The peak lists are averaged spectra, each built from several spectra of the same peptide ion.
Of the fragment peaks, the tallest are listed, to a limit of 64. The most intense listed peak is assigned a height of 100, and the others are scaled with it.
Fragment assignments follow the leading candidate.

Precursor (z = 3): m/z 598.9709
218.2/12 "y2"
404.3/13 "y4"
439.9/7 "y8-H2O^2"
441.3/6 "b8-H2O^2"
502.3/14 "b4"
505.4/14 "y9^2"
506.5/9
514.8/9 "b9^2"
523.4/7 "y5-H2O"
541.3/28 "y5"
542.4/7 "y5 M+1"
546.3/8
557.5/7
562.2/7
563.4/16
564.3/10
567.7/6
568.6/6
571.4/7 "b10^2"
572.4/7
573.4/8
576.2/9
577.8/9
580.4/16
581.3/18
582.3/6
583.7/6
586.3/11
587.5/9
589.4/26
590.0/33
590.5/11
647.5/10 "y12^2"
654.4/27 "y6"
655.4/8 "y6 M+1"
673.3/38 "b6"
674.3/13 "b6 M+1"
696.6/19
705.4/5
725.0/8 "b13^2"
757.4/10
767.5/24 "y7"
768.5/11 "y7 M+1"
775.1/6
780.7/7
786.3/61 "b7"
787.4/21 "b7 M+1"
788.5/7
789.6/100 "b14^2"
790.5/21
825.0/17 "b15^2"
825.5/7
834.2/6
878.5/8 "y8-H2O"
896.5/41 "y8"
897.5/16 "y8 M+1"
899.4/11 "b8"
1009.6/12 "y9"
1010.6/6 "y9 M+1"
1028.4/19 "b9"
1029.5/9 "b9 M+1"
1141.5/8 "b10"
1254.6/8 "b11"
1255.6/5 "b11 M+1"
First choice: RDDDGNIIEIIHGEAK, 99%
Formula: C75H123N23O28 | Theoretical neutral mass: 1793.8908 Da | Explained intensity: 65% | Source protein: Nucleolar protein 16 (nop16, Q9Y7Z1) | Order not fixed by the main ion series: R1-D4, G5-N6

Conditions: Organism: Schizosaccharomyces pombe. Fragmentation | CID. MS2 resolution: low (0.5 m/z tolerance).